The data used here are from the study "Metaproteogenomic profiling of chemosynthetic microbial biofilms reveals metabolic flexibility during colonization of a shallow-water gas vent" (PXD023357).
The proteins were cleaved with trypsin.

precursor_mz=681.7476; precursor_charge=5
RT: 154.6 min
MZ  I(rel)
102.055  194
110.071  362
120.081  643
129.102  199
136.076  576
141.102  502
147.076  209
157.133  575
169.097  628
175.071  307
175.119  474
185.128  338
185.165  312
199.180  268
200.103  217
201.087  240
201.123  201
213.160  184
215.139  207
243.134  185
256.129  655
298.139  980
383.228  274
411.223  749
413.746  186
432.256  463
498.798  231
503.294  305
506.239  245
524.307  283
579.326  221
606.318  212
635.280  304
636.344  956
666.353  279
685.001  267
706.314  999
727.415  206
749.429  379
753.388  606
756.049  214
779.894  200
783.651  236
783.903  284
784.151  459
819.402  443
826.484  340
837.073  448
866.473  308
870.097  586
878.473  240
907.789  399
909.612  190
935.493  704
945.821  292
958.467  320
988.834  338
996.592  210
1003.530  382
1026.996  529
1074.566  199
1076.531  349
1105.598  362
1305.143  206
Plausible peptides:
1. SSVPAEIIVDEIVHDEIFAEHAHISYAGVSR(me), 70%
2. anything else, 30%
Peaks accounted for:
102.055  imm E
110.071  imm H
120.081  imm F
136.076  imm Y
147.076  a2+
175.071  b2+
256.129  b3-H2O+
298.139  PAE internal
411.223  PAEI internal
432.256  y4+
503.294  y5+
524.307  PAEII internal
606.318  y11++
666.353  y6+
685.001  y18+++
753.388  y7+
779.894  y14++
837.073  y22+++
866.473  y8+
870.097  y23+++
907.789  y24+++
958.467  y17++
1003.530  y9+
1026.996  y18++
1074.566  y10+
1076.531  y19++